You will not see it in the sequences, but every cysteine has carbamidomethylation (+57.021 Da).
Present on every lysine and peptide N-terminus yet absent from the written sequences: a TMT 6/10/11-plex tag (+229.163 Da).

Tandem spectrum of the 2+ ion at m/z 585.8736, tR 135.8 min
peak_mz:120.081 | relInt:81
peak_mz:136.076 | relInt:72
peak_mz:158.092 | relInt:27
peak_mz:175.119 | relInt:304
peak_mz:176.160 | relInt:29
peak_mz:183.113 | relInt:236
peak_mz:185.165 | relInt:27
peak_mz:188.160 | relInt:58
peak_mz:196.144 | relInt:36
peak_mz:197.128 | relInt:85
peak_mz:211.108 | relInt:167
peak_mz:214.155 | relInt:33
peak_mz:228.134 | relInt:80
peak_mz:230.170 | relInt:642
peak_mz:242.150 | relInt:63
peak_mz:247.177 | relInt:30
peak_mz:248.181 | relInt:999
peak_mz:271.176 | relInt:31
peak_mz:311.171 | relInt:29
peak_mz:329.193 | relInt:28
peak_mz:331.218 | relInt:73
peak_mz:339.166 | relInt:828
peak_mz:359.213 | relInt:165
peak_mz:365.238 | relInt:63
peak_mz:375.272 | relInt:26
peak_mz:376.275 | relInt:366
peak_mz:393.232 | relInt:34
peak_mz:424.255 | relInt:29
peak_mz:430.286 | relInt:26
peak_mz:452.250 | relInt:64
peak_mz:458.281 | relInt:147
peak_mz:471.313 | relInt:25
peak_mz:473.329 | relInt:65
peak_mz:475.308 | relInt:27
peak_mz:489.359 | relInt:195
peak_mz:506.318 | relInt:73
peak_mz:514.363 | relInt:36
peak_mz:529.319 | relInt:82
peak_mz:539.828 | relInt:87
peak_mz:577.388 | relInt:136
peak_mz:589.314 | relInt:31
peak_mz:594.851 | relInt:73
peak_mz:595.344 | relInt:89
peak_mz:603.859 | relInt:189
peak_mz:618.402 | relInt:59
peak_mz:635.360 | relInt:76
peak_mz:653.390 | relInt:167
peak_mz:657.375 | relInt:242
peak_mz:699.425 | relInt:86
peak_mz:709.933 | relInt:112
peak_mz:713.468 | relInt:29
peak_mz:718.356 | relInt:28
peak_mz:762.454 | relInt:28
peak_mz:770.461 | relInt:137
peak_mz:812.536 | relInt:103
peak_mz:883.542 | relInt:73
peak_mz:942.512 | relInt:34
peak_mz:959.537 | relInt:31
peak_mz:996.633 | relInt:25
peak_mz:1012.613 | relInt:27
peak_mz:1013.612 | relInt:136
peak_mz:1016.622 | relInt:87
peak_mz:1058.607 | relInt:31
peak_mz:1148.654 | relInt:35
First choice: EVAQILIR (99%)
Mods: only the fixed ones | Molecular formula: C50[13C]4H96N13[15N]O14 | Backbone bonds with an ion: 7 of 7 | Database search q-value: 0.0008 | Source protein: E3 ubiquitin-protein ligase MIB2 (MIB2, Q96AX9) | Precursor neutral mass: 1169.733 Da
Peak labels: y1-NH3+ 158.092; y1+ 175.119; intact tag 230.170; y2-NH3+ 271.176; a1+ 331.218; b1+ 359.213; a2+ 430.286; b2+ 458.281; b3+ 529.319; b4+ 657.375; y6+ 713.468; b5+ 770.461; y7+ 812.536; b6+ 883.542; b7+ 996.633

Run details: The sample under study is from Homo sapiens. Sample details: material: lung tissue; clinical group: never-smoker lung adenocarcinoma without EGFR or ALK alteration; extract: tryptic peptides, high-pH reversed-phase fraction, global proteome; fraction: 5. The digestion used trypsin. For these measurements the instrument was Q Exactive and fragmentation was done by HCD.